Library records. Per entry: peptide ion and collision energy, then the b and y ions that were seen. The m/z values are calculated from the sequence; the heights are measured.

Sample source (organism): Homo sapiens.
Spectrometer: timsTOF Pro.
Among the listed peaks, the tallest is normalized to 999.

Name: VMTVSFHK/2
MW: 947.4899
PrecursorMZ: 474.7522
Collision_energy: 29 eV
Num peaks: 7
284.172 541 y2
518.264 999 b5
518.272 775 y4
617.341 331 y5
665.333 224 b6
718.388 794 y6
849.429 414 y7

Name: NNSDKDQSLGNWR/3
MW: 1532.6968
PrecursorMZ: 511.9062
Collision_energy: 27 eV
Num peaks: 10
475.241 673 y3
532.263 673 y4
552.283 683 y9 2+
645.347 550 y5
653.313 999 y11 2+
710.334 938 y12 2+
732.379 846 y6
860.437 693 y7
889.365 958 b8
975.464 642 y8

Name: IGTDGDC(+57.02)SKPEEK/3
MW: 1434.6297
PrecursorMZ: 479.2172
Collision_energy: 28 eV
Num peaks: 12
387.187 748 b4
439.208 780 y7 2+
502.251 695 y4
582.745 999 y10 2+
630.346 397 y5
633.269 919 y11 2+
661.780 900 y12 2+
717.378 609 y6
877.408 284 y7
992.435 596 y8
1049.457 311 y9
1164.484 536 y10

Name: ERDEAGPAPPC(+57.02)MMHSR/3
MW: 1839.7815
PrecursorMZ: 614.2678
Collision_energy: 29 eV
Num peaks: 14
459.691 945 y7 2+
508.217 999 y8 2+
530.221 603 b4
530.250 362 y4
601.258 550 b5
658.279 704 b6
661.291 389 y5
755.332 557 b7
790.326 496 b14 2+
821.322 436 y6
826.369 758 b8
918.374 724 y7
1015.427 503 y8
1086.464 972 y9

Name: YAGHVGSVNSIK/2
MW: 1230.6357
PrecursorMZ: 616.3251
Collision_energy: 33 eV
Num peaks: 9
528.257 578 b5
672.310 245 b7
704.394 353 y7
771.378 999 b8
803.462 529 y8
885.421 872 b9
940.521 519 y9
972.453 490 b10
997.543 578 y10

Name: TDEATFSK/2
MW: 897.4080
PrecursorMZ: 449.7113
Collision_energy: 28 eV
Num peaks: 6
234.145 840 y2
381.213 887 y3
482.261 999 y4
553.298 971 y5
682.341 812 y6
797.368 448 y7

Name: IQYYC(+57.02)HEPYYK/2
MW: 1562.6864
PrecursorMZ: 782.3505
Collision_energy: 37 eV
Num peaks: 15
242.150 956 b2
310.176 534 y2
473.239 836 y3
568.277 999 b4
570.292 560 y4
699.335 715 y5
728.307 439 b5
836.394 594 y6
865.366 818 b6
994.409 310 b7
996.424 749 y7
1159.488 896 y8
1254.525 215 b9
1322.551 474 y9
1417.588 732 b10

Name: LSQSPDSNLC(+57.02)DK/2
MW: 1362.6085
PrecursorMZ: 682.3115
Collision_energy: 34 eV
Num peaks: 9
416.214 538 b4
422.170 485 y3
649.297 509 y5
736.329 533 y6
851.356 235 y7
948.409 677 y8
1035.441 999 y9
1163.500 408 y10
1250.532 216 y11

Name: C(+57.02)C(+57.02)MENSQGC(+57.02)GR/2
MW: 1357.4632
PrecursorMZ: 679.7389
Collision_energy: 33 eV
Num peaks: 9
321.069 715 b2
449.193 694 y4
452.109 337 b3
581.152 936 b4
664.283 694 y6
778.326 810 y7
782.227 431 b6
907.369 925 y8
1038.409 999 y9

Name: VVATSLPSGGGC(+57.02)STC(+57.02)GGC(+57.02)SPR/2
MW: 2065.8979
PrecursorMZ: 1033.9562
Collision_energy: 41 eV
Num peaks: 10
371.229 287 b4
458.261 516 b5
571.345 335 b6
755.430 393 b8
793.308 473 y7
812.451 999 b9
869.473 484 b10
1255.461 133 y12
1399.515 218 y14
1496.568 361 y15